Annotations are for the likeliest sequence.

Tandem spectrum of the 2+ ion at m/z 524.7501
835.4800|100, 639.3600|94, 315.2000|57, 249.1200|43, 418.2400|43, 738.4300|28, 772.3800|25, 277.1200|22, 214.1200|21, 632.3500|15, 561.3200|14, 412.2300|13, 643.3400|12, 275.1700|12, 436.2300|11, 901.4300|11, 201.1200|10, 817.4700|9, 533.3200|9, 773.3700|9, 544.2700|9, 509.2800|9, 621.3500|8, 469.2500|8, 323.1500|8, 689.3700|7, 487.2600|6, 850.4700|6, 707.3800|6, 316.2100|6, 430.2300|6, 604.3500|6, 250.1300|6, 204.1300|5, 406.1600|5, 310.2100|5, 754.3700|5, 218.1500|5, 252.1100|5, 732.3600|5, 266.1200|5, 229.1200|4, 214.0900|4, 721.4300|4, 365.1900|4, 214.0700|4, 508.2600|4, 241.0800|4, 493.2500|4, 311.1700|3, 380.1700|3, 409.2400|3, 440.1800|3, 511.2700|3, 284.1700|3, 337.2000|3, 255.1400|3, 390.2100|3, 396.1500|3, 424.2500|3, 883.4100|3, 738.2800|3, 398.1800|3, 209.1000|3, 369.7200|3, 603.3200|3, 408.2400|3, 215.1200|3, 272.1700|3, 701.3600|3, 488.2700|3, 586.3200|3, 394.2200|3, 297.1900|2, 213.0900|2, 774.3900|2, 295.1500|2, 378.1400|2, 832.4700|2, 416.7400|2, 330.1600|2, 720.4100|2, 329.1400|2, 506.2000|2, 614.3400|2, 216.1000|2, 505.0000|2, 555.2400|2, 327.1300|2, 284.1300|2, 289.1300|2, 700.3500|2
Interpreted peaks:
315.2000: y_3
249.1200: a_2
772.3800: y_7
277.1200: b_2
643.3400: y_6
901.4300: y_8
201.1200: y_2-NH3
544.2700: y_5
430.2300: y_4
406.1600: b_3
754.3700: y_7-H2O
218.1500: y_2
883.4100: y_8-H2O
297.1900: y_3-H2O
327.1300: NDP internal
Candidates, best first:
1) FEEVNDPAK - 0.99
Modifications: none
Elemental formula: C46H69N11O17
Calculated mass: 1047.4873 Da
Share of listed intensity explained: 26%
Bonds covered: 7 of 8
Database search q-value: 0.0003
Protein: Very long-chain specific acyl-CoA dehydrogenase, mitochondrial (Acadvl, P45953)
Species: Rattus norvegicus
Peptide ends: one end was not made by the enzyme
Residues whose order the peaks leave open: A8-K9

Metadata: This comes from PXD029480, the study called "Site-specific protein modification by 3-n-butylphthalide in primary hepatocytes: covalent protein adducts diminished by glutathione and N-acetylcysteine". The sample was prepared from Rattus norvegicus. The digestion used trypsin. The experiment used Q Exactive HF-X as its mass spectrometer.